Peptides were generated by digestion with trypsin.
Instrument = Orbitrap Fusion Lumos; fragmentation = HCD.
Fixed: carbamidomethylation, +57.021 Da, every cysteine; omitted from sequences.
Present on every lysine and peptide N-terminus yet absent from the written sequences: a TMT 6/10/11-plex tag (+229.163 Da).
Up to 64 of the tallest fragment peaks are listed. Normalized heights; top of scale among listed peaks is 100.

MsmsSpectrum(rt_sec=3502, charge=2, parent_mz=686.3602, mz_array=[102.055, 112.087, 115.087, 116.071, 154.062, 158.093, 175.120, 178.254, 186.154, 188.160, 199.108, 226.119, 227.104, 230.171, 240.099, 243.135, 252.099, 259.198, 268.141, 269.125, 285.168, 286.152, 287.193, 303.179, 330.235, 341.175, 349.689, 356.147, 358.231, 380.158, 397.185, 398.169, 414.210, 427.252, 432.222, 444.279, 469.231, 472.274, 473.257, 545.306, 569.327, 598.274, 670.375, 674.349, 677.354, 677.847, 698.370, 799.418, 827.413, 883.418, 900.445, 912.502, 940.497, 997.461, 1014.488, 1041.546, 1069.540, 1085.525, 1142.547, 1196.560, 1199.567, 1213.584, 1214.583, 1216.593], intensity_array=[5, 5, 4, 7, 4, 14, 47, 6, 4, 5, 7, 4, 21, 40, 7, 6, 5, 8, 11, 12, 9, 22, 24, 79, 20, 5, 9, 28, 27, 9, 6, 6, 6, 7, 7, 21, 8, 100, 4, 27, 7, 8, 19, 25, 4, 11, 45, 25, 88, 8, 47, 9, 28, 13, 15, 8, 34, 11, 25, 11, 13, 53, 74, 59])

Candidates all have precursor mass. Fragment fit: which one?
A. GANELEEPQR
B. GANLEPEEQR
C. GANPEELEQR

GANPEELEQR, option C. Match counts for b and y ions: 9 for A, 11 for B and 16 for C.

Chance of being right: 99%
Peak labels: y1 at 175.120, y2 at 303.179, y3 at 432.222, y4 at 545.306, y5 at 674.349, y7 at 900.445, y8 at 1014.488, y9 at 1085.525, b1 at 287.193, b2 at 358.231, b3 at 472.274, b4 at 569.327, b5 at 698.370, b6 at 827.413, b7 at 940.497, b8 at 1069.540, y1-NH3 at 158.093, y2-H2O at 285.168, y2-NH3 at 286.152, y3-H2O at 414.210, y7-NH3 at 883.418, y8-NH3 at 997.461, a1 at 259.198, a2 at 330.235, a3 at 444.279, a5 at 670.375, a6 at 799.418, a7 at 912.502, a8 at 1041.546, parent-H2O²⁺ at 677.354, parent-NH3²⁺ at 677.847, int PE-CO at 199.108, int PE at 227.104, int EL at 243.135, int PEE at 356.147, int PEEL at 469.231, int PEELE at 598.274, imm(E) at 102.055, imm(R-NH3) at 112.087, whole tag at 230.171